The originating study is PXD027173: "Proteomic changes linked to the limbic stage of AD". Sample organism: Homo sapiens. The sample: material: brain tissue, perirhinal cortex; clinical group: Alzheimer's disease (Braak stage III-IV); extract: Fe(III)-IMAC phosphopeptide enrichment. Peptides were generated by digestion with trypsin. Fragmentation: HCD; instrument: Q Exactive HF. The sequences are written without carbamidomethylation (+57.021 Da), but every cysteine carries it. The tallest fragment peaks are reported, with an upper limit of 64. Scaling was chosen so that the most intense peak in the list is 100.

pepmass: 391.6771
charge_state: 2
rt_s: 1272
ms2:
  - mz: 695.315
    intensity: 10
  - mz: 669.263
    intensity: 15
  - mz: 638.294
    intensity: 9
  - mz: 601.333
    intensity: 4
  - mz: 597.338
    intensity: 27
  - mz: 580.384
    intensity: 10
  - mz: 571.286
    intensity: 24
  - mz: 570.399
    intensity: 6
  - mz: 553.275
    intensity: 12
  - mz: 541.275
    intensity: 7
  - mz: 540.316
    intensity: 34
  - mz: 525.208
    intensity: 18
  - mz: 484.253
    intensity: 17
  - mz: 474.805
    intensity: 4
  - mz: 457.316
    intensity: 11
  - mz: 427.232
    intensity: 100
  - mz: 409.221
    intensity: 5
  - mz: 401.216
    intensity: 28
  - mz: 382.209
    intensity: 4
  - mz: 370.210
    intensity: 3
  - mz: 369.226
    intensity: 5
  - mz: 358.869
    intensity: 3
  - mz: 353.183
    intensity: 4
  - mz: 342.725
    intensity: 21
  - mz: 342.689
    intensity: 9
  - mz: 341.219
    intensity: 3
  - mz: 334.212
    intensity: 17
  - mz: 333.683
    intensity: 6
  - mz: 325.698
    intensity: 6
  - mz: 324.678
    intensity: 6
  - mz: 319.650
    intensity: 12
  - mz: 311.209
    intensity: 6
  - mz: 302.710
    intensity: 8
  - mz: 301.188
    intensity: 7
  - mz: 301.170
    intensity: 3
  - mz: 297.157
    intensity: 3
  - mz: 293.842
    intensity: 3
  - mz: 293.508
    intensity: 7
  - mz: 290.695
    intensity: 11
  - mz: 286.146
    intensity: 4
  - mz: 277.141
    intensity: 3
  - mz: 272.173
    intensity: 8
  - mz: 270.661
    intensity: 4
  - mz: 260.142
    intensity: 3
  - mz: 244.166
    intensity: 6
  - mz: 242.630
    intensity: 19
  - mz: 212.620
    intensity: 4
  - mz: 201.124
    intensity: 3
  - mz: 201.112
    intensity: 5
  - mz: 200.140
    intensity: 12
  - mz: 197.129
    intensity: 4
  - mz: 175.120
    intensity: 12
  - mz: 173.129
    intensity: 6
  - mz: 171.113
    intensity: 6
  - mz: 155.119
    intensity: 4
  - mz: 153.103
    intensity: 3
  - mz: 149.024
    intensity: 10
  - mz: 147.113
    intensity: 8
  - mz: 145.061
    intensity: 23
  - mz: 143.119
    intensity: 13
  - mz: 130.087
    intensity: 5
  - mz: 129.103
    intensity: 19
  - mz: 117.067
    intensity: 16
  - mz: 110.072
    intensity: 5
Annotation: 147.113 -> y_1+, 244.166 -> y_2+, 301.188 -> y_3+, 525.208 -> y_5+, 638.294 -> y_6+, 319.650 -> y_6++, 695.315 -> y_7+, 145.061 -> b_2+, 129.103 -> y_1-H2O+, 130.087 -> y_1-NH3+, 370.210 -> y_4-H3PO4+, 427.232 -> y_5-H3PO4+, 540.316 -> y_6-H3PO4+, 270.661 -> y_6-H3PO4++, 597.338 -> y_7-H3PO4+, 297.157 -> b_4-H2O+, 117.067 -> a_2+, 342.689 -> parent-H3PO4++, 143.119 -> int. GL-CO, 171.113 -> int. GL
Call: SGLGS(ph)GPK
Confidence in the match: 99%
Precursor mass error: +3.2 ppm | Bonds covered: 6 of 7 | Neutral mass: 781.340 Da | Order not fixed by the main ion series: G4-S5